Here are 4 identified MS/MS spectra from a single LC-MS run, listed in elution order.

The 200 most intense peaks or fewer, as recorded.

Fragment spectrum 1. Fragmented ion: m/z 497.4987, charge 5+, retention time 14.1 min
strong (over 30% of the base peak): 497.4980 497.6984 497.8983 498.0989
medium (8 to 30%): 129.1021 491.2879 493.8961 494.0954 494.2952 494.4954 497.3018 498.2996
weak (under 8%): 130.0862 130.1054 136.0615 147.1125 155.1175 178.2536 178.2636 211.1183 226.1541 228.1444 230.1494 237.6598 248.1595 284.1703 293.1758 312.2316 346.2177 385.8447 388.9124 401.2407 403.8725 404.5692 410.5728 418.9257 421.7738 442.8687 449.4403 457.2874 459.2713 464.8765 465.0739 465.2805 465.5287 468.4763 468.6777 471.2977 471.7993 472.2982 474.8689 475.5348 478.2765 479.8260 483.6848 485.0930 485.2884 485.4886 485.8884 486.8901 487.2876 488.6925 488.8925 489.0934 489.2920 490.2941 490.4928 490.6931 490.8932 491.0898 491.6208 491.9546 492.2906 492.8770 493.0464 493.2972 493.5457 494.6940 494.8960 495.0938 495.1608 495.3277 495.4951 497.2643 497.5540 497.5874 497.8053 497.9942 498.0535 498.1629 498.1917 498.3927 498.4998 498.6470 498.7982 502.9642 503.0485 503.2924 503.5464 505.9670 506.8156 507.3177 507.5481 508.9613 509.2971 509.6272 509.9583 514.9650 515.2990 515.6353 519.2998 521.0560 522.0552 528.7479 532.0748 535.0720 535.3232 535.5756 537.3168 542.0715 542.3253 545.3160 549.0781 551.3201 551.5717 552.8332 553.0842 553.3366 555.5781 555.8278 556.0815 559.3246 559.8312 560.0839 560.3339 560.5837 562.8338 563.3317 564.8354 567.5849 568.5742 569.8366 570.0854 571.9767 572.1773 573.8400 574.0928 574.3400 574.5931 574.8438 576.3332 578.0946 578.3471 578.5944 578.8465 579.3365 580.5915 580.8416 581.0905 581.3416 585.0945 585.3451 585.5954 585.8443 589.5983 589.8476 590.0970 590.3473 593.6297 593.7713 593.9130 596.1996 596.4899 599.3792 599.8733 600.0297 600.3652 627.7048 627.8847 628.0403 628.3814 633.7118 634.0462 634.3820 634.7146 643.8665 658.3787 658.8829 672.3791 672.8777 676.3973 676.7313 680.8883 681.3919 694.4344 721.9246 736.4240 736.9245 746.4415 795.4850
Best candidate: ARTKQTARKSTGGKAPRKQLATK
Match probability: 99%
Precursor mass error: +0.1 ppm
Fragment assignments:
y1-H2O	129.10
y1-NH3	130.09
y1-H2O 13C	130.11
y1	147.11
b2-NH3	211.12
b2	228.14
y6+++	230.15
y2	248.16
b5-H2O++	284.17
b5++	293.18
b11+++	410.57
y12+++	418.93
b4	457.29
y8++	471.30
y8++ 13C	471.80
y8++ 13C2	472.30
b14+++	491.29
b14+++ 13C	491.62
b14+++ 13C2	491.95
b14+++ 13C3	492.29
p-H2O^5	493.90
p-NH3^5	494.10
p-NH3^5 13C	494.30
p-NH3^5 13C2	494.50
p-NH3^5 13C3	494.69
p^5	497.50
p^5 13C	497.70
p^5 13C2	497.90
p^5 13C3	498.10
y9++	506.82
y9++ 13C	507.32
b15+++	514.97
b15+++ 13C	515.30
b15+++ 13C2	515.64
y5-H2O	542.33
b10-H2O++	555.83
y5	560.33
b10++	564.84
b5	585.35
y11++	599.38
y17+++	600.03
y17+++ 13C	600.37
y12++	627.88
y12++ 13C	628.38
y18+++	633.71
y18+++ 13C	634.05
y18+++ 13C2	634.38
y18+++ 13C3	634.71
b12++	643.87
b13++	672.38
b13++ 13C	672.88
y19+++	676.40
y19+++ 13C	676.73
int PRKQLA	694.43
y14++	721.92
b14++	736.42
b14++ 13C	736.92

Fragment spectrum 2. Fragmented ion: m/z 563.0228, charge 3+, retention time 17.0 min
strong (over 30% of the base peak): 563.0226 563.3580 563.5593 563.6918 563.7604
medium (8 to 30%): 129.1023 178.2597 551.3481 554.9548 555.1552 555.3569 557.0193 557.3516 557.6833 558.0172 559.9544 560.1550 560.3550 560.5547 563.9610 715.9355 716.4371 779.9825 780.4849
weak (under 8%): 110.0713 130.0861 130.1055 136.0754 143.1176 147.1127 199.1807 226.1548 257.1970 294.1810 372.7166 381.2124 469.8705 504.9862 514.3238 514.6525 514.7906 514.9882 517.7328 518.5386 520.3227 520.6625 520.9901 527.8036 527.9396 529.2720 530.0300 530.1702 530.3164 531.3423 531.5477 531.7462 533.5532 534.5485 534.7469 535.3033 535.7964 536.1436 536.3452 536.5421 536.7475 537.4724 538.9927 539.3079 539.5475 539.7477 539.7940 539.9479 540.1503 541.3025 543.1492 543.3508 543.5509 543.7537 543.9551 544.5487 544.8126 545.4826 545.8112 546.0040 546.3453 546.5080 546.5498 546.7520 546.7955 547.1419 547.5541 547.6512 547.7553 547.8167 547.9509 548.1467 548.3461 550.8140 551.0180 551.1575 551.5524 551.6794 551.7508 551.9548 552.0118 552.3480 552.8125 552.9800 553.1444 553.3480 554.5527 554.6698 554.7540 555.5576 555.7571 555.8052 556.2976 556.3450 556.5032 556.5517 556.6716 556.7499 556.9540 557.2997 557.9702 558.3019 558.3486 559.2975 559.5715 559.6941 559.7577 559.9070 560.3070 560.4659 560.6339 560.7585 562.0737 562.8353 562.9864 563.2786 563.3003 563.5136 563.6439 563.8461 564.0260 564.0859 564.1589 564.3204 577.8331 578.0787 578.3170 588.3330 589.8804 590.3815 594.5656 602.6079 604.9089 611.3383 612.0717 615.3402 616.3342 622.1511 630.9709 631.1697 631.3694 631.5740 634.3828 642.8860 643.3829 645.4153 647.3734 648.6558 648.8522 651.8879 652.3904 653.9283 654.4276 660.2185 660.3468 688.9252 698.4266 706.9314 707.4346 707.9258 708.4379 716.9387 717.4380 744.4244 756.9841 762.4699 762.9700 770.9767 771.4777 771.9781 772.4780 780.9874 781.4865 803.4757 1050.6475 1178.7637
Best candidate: KKKKRFSFKKSFK
Match probability: 98%
Precursor mass error: +0.5 ppm
Fragment assignments:
b2++	129.10
y1-NH3	130.09
y1	147.11
b2	257.20
y2	294.18
y3	381.21
y12+++	520.32
p-H2O+++	557.02
p-NH3+++	557.35
p-NH3+++ 13C	557.68
p-NH3+++ 13C2	558.02
p-NH3+++ 13C3	558.35
p+++	563.02
p+++ 13C	563.36
b9++	589.88
b9++ 13C	590.38
y10-H2O++	642.89
y10-H2O++ 13C	643.38
b10-NH3++	645.42
y10++	651.89
y10++ 13C	652.39
b10++	653.93
b11-NH3++	688.93
y11-H2O++	706.93
y11-H2O++ 13C	707.43
y11++	715.94
y11++ 13C	716.44
y11++ 13C2	716.94
y11++ 13C3	717.44
b12-NH3++	762.47
b12-NH3++ 13C	762.97
b12++	770.98
b12++ 13C	771.48
b12++ 13C2	771.98
b12++ 13C3	772.48
y12++	779.98
y12++ 13C	780.48
y12++ 13C2	780.99
y12++ 13C3	781.49
b8	1050.65

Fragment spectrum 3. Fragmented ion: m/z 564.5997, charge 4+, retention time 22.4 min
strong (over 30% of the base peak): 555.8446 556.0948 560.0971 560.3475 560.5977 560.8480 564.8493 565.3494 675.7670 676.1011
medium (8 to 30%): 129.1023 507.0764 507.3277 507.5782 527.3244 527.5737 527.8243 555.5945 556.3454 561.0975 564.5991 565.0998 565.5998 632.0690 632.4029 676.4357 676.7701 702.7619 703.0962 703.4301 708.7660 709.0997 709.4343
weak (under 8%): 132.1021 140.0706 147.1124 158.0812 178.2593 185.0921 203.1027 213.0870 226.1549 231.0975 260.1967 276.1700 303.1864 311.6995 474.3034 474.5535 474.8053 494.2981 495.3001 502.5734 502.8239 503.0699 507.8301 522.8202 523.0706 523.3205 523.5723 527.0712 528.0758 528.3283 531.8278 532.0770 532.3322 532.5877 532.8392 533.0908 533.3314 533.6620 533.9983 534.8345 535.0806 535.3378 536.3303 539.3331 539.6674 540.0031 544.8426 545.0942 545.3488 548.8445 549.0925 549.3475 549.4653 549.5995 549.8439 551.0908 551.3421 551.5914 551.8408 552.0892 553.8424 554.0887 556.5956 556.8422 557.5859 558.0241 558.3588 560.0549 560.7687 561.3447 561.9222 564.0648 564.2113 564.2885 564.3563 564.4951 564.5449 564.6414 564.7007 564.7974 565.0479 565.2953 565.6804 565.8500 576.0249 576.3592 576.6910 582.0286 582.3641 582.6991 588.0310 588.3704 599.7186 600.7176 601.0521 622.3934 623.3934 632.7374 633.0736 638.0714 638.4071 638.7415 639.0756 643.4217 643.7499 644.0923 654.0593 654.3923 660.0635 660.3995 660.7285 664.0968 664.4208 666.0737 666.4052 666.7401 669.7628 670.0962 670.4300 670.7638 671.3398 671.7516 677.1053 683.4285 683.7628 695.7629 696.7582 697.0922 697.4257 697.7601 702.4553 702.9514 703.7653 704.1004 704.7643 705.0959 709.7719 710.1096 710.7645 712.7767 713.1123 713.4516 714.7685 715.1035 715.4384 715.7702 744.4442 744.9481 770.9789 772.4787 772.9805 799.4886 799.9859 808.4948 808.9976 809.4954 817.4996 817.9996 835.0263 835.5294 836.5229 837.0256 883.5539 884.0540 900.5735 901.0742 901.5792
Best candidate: ETPKKKKKRFSFKKSFKL
Match probability: 99%
Precursor mass error: +0.8 ppm
Fragment assignments:
y1	132.10
a2	203.10
b2-H2O	213.09
b2	231.10
y2	260.20
y5-NH3++	303.19
y5++	311.70
y4	494.30
y4 13C	495.30
y16++++	507.08
y16++++ 13C	507.33
y16++++ 13C2	507.58
y16++++ 13C3	507.83
y13+++	558.02
y13+++ 13C	558.36
p-H2O++++	560.10
p-NH3++++	560.35
p-NH3++++ 13C	560.60
p-NH3++++ 13C2	560.85
p-NH3++++ 13C3	561.10
p++++	564.60
b14+++	588.03
b14+++ 13C	588.37
y14+++	600.72
y14+++ 13C	601.05
y5	622.39
y5 13C	623.39
y15+++	643.42
b16+++	666.07
b16+++ 13C	666.41
b16+++ 13C2	666.74
y16+++	675.77
y16+++ 13C	676.10
y16+++ 13C2	676.44
y16+++ 13C3	676.77
b17+++	708.77
b17+++ 13C	709.10
b17+++ 13C2	709.43
b17+++ 13C3	709.77
b12-H2O++	744.44
b12-H2O++ 13C	744.95
y12++	772.48
y12++ 13C	772.98
b13-H2O++	808.49
b13-H2O++ 13C	809.00
b13-H2O++ 13C2	809.50
b13++	817.50
b13++ 13C	818.00
y13++	836.52
y13++ 13C	837.03
y14++	900.57
y14++ 13C	901.07
y14++ 13C2	901.58

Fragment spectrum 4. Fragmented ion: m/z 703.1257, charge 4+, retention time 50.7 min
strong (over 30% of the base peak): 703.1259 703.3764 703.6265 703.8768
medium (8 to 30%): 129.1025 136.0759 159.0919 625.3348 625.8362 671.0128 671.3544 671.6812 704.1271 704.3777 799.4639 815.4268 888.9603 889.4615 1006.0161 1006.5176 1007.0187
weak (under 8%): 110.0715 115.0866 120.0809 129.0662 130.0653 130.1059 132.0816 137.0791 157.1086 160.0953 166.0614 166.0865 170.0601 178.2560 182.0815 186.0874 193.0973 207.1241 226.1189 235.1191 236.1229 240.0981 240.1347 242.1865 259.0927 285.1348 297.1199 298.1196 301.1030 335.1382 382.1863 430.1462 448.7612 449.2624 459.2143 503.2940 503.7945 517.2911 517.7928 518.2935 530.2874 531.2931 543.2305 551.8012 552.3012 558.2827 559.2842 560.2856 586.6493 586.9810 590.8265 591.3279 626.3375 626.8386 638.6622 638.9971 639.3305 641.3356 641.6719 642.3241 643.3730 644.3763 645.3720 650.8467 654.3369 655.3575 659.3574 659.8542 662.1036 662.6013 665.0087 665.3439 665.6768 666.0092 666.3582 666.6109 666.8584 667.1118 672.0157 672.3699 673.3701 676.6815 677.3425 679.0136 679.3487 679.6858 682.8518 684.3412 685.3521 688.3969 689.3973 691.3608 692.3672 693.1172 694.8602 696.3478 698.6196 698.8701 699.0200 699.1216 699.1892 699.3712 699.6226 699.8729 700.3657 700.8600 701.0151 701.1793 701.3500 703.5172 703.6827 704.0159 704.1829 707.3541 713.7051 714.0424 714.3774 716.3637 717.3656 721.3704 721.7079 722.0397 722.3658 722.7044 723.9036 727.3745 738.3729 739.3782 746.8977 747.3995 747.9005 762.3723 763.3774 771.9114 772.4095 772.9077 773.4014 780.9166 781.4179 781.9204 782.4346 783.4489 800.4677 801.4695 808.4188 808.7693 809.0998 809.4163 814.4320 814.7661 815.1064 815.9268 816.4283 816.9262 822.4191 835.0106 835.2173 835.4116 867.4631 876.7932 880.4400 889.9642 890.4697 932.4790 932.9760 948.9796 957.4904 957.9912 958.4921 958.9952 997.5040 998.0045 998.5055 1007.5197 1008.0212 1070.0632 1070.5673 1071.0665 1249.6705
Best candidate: RNGMVLKPHFHKDWQRRVATWF
Match probability: 99%
Precursor mass error: +2.8 ppm
Fragment assignments:
H immonium	110.07
F immonium	120.08
W immonium	159.09
W immonium 13C	160.10
y1	166.09
int PH-CO	207.12
int PH	235.12
int PH 13C	236.12
int LK	242.19
int HF	285.13
int PHF	382.19
b8++	448.76
b8++ 13C	449.26
b4	459.21
b9++	517.29
b9++ 13C	517.79
b9++ 13C2	518.29
a5	530.29
a5 13C	531.29
b5	558.28
b5 13C	559.28
b5 13C2	560.29
b10++	590.83
b10++ 13C	591.33
y9++	625.33
y9++ 13C	625.84
y9++ 13C2	626.34
y9++ 13C3	626.84
y14+++	638.66
y14+++ 13C	639.00
y14+++ 13C2	639.33
b11-NH3++	650.85
b6-NH3	654.34
b11++	659.36
b11++ 13C	659.85
y15+++	671.01
y10++	682.85
p-H2O++++	698.62
p-NH3++++	698.87
p-NH3++++ 13C	699.12
p-NH3++++ 13C2	699.37
p-NH3++++ 13C3	699.62
p++++	703.13
p++++ 13C	703.38
p++++ 13C2	703.63
p++++ 13C3	703.88
y16+++	713.71
y16+++ 13C	714.04
y16+++ 13C2	714.38
y11++	746.90
y11++ 13C	747.40
y11++ 13C2	747.90
int PHFHKD	762.37
int PHFHKD 13C	763.38
b13-H2O++	771.91
b13-NH3++	772.41
b13-NH3++ 13C	772.91
b13++	780.92
b13++ 13C	781.42
b13++ 13C2	781.92
b7-NH3	782.43
b7	799.46
b7 13C	800.47
b7 13C2	801.47
y12++	815.43
y12++ 13C	815.93
y12++ 13C2	816.43
y12++ 13C3	816.93
y13-NH3++	880.44
y13++	888.96
y13++ 13C	889.46
y13++ 13C2	889.96
y13++ 13C3	890.47
y14-NH3++	948.98
y14++	957.49
y14++ 13C	957.99
y14++ 13C2	958.49
y14++ 13C3	959.00
y15-NH3++	997.50
y15-NH3++ 13C	998.00
y15-NH3++ 13C2	998.51
y15++	1006.02
y15++ 13C	1006.52
y15++ 13C2	1007.02
y15++ 13C3	1007.52
y16++	1070.06
y16++ 13C	1070.57
y16++ 13C2	1071.07
y9	1249.67

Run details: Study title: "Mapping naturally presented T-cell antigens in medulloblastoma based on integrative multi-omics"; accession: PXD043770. The sample was prepared from Homo sapiens. Conditions of this sample: material: brain tumor tissue; clinical group: medulloblastoma; extract: HLA class II immunoprecipitation (Tü39 and L243). No protease digestion was performed before the peptides were measured. Instrument and fragmentation method: Orbitrap Fusion Lumos, HCD.